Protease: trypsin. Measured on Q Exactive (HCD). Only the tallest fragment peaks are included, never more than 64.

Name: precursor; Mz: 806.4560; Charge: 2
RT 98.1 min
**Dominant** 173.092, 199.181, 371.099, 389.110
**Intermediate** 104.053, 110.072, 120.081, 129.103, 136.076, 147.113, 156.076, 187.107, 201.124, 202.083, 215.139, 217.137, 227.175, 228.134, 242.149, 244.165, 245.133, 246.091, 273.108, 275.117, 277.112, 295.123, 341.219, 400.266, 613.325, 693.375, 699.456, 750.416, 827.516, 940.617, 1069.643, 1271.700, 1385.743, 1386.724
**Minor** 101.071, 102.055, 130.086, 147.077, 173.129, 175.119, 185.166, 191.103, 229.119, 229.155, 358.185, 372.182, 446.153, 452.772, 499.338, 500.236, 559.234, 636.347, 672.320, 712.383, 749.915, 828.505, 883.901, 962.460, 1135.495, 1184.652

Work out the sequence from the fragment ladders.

Precursor record: m/z 806.4560 | charge 2+ | neutral mass 1610.897 Da.

For the y series, read from the C-terminus and start from water plus a proton (19.018):
y1 147.113: +128.095 = K
y2 244.165: +97.052 = P
y3 400.266: +156.101 = R
y4 499.338: +99.072 = V
y6 699.456: +200.118 = a gap that may be L/I + S, or T + V (this step gives no order)
y7 827.516: +128.060 = Q
y9 1069.643: +242.127 = a gap that may be E + L/I, or K + N (this step gives no order)
y10 1184.652: +115.009 = D
y11 1271.700: +87.048 = S
y12 1385.743: +114.043 = N
From the last y ion up to MH+: 226.16 = tentatively L/I + L/I

Start at 1.007 (a proton) and follow the b series from the N-terminus:
b2 227.175: +226.168 = tentatively L/I + L/I
b3 341.219: +114.044 = N
b ion 672.320: +331.101 = a stretch of undetermined residues

Given the precursor mass, the b ion at 672.320 and the y ion at 1069.643 break bonds that are 129.05 apart: E
Given the precursor mass, the b ion at 672.320 and the y ion at 827.516 break bonds that are 113.08 apart: L/I

These singly charged ions give only part of the sequence: [226.168]NSDELQ[200.118]VRPK. Read L as L or I.

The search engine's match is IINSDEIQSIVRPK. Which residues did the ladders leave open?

The gap of 226.168 is II, calculated 226.168.
The gap of 200.118 is SI, calculated 200.116.
Peptide mass: 1610.899 Da (calculated).

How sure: very strong
What each peak is:
  101.07 imm Q
  102.06 imm E
  129.10 y1-H2O+
  130.09 y1-NH3+
  147.11 y1+
  199.18 a2+
  227.18 b2+
  244.17 y2+
  341.22 b3+
  400.27 y3+
  446.15 NSDE internal
  499.34 y4+
  636.35 y11++
  672.32 b6+
  693.38 y12++
  699.46 y6+
  749.92 y13++
  750.42 y13++ isotope
  827.52 y7+
  1069.64 y9+
  1184.65 y10+
  1271.70 y11+
  1385.74 y12+